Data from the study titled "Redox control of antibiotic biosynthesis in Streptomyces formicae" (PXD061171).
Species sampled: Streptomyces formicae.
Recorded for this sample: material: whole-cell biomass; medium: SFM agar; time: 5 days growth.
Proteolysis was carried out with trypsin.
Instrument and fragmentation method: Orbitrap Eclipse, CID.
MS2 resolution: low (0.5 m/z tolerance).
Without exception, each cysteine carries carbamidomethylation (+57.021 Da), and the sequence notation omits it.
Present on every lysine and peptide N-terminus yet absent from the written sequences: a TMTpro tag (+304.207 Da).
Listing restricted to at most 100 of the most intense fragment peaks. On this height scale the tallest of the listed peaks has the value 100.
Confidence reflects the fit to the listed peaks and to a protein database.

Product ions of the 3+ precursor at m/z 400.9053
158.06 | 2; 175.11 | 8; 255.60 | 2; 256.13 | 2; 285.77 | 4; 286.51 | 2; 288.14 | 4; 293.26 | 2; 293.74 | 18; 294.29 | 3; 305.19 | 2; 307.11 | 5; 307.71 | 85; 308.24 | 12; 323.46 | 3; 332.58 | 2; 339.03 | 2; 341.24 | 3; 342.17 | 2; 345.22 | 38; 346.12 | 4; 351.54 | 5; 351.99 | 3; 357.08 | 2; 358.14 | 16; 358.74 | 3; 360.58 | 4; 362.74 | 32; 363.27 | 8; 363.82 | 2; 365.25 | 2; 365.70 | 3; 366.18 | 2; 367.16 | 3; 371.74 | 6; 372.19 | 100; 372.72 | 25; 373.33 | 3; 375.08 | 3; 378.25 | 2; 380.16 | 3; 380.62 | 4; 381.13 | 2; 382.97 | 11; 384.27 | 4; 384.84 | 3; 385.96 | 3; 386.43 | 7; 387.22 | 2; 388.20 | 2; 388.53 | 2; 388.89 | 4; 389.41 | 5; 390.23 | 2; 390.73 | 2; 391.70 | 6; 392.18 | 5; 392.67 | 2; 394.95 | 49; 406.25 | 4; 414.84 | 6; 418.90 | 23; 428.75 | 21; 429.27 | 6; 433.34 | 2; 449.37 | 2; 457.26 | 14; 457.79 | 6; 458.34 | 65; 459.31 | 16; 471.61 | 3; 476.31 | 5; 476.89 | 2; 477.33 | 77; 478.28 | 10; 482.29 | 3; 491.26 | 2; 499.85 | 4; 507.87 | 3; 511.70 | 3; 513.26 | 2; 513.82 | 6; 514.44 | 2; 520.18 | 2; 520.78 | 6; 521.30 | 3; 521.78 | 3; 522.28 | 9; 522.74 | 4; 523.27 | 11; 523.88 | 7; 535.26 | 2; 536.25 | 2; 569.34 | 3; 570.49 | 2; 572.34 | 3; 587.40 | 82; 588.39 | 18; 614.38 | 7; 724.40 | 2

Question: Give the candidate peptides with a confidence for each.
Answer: TAHELGIR, firm, 99%

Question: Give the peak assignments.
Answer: 175.11 = y1, 288.14 = y2, 307.71 = b3^2+, 345.22 = y3, 362.74 = y6^2+, 372.19 = b4^2+, 394.95 = precursor-H2O^3+, 406.25 = b1, 428.75 = b5^2+, 449.37 = a2, 457.26 = b6^2+, 458.34 = y4, 477.33 = b2, 478.28 = b2 13C, 587.40 = y5, 588.39 = y5 13C, 614.38 = b3, 724.40 = y6

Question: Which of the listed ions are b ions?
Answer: b1, b2, b3, b4, b5 and b6.

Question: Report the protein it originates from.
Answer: FO synthase (KY5_3501c, A0A291Q9Z5), residues 687 to 694; the same sequence is also encoded elsewhere (other genes: 1).

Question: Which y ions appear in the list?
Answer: y1, y2, y3, y4, y5 and y6.

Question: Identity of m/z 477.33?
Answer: m/z: 477.33 | Ion: b2 | Description: the first 2 residues (TA), charge 1+